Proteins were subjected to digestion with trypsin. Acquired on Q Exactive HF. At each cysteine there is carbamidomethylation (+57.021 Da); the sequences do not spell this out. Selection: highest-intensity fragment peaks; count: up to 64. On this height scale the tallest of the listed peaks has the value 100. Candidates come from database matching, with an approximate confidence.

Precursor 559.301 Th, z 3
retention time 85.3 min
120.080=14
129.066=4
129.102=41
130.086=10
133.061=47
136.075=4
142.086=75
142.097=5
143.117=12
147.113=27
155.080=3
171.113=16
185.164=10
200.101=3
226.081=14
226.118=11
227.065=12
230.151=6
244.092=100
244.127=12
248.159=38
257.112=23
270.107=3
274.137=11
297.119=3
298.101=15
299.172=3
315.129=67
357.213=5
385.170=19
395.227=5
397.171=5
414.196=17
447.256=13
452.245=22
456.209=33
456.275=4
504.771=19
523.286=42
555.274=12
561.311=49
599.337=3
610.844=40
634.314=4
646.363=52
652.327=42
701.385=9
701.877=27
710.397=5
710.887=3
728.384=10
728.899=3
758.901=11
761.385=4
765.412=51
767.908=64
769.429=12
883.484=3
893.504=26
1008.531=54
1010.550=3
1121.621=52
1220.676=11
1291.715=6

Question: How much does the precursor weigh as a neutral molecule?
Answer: Evaluating 3 × (m/z − 1.00728) gives 1674.881 Da.

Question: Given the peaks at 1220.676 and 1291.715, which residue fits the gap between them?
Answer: Subtraction gives 71.039, which matches the residue mass of alanine (A) (71.037).

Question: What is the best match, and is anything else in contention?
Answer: [+42.0106]-VDQAVLDKLEAGFTK (confidence 99%)

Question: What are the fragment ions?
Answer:
- F immonium, 120.080
- internal AG, 129.066
- y1-H2O, 129.102
- y1-NH3, 130.086
- b1, 142.086
- internal AV-CO, 143.117
- y1, 147.113
- internal AV, 171.113
- internal QA, 200.101
- y2-H2O, 230.151
- internal DQ, 244.092
- internal DK, 244.127
- y2, 248.159
- b2, 257.112
- internal QAV, 299.172
- internal DQA, 315.129
- internal LDK, 357.213
- b3, 385.170
- y3, 395.227
- internal DQAV, 414.196
- y8 2+, 447.256
- y4, 452.245
- b4, 456.209
- y9 2+, 504.771
- y5, 523.286
- b5, 555.274
- y10 2+, 561.311
- y11 2+, 610.844
- y6-H2O, 634.314
- y12 2+, 646.363
- y6, 652.327
- y13-H2O 2+, 701.385
- y13-NH3 2+, 701.877
- y13 2+, 710.397
- y14-H2O 2+, 758.901
- y7, 765.412
- y14 2+, 767.908
- y8, 893.504
- y9, 1008.531
- y10, 1121.621
- y11, 1220.676
- y12, 1291.715

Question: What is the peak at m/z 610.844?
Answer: You are looking at y11 2+ at m/z 610.844, which corresponds to the last 11 residues (VLDKLEAGFTK), charge 2+.

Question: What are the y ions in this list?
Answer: y1, y2, y3, y4, y5, y6, y7, y8, y9, y10, y11, y12, y13 and y14.

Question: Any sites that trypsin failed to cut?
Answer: 1, located after K8.